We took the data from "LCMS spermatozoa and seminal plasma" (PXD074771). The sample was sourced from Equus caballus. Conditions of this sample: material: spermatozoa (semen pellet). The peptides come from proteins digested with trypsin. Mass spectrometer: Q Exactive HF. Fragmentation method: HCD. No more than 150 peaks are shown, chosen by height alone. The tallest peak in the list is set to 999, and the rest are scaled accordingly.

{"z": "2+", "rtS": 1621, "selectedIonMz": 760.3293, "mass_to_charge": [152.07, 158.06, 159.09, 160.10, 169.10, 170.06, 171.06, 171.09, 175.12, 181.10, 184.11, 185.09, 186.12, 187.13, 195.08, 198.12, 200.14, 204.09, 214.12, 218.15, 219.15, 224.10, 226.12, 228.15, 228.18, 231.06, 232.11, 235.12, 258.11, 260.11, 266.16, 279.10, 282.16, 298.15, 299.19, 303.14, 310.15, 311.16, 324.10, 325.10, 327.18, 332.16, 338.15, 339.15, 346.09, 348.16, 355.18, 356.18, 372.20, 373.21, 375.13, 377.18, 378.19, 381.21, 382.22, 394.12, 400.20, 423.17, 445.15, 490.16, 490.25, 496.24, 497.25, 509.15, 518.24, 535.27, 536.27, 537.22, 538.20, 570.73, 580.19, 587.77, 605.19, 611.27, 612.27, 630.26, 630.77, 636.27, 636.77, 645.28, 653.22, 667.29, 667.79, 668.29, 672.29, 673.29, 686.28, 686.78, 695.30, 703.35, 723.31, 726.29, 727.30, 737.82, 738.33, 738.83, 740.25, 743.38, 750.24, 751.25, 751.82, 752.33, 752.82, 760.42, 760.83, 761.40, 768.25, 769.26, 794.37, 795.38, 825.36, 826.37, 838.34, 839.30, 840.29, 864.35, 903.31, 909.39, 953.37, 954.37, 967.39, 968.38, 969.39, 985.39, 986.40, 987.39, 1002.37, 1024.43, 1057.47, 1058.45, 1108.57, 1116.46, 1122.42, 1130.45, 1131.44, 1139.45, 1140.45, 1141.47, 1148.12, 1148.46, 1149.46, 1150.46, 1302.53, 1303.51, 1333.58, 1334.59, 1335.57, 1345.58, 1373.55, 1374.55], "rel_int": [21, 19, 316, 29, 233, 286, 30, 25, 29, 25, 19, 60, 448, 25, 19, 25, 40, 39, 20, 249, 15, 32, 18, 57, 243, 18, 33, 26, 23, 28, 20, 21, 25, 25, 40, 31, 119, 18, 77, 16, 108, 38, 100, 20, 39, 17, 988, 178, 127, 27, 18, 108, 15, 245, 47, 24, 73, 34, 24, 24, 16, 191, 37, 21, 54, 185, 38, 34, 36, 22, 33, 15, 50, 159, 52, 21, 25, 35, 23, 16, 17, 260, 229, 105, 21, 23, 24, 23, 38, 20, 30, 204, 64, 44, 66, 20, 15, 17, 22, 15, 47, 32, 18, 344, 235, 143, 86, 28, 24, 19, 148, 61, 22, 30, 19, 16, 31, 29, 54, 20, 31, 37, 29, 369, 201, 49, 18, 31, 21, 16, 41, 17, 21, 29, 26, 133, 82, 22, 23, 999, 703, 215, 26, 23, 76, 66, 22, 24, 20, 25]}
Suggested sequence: WK[Carbamidomethyl]YC[Carbamidomethyl]VDDDYAK
Probability: 90%
Modified residues: carbamidomethylation on K2 and carbamidomethylation on C4
Formula: C68H94N16O22S
Theoretical neutral mass: 1518.6449 Da
Matched intensity: 62%
Bonds covered: 10 of 10
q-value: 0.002
Order not fixed by the main ion series: none
Interpreted peaks: y2 (218.15), y3 (381.21), y4 (496.24), y5 (611.27), y6 (726.29), y7 (825.36), y8 (985.39), y9 (1148.46), y10 (1333.58), y10 2+ (667.29), b2 (372.20), b3 (535.27), b4 (695.30), b5 (794.37), b6 (909.39), b7 (1024.43), b8 (1139.45), b10 (1373.55), y2-H2O (200.14), y9-H2O (1130.45), y9-NH3 (1131.44), b2-NH3 (355.18), b3-NH3 (518.24), b8-NH3 (1122.42), precursor-NH3 2+ (751.82), DD internal (231.06), C[Carbamidomethyl]V-CO internal (232.11), C[Carbamidomethyl]V internal (260.11), DY internal (279.10), YC[Carbamidomethyl] internal (324.10), DDD internal (346.09), C[Carbamidomethyl]VD internal (375.13), DDY internal (394.12), YC[Carbamidomethyl]V internal (423.17), VDDD internal (445.15), C[Carbamidomethyl]VDD internal (490.16), DDDY internal (509.15), imm W (159.09), imm W iso1 (160.10), y2 iso1 (219.15), YC[Carbamidomethyl] internal iso1 (325.10), b2-NH3 iso1 (356.18), b2 iso1 (373.21), y3 iso1 (382.22), y4 iso1 (497.25), b3 iso1 (536.27), y5 iso1 (612.27), y10 2+ iso1 (667.79), y10 2+ iso2 (668.29), y6 iso1 (727.30), precursor-NH3 2+ iso1 (752.33), precursor-NH3 2+ iso2 (752.82), y7 iso1 (826.37), y8 iso1 (986.40), b8 iso1 (1140.45), y9 iso1 (1149.46), y9 iso2 (1150.46), y10 iso1 (1334.59), b10 iso1 (1374.55)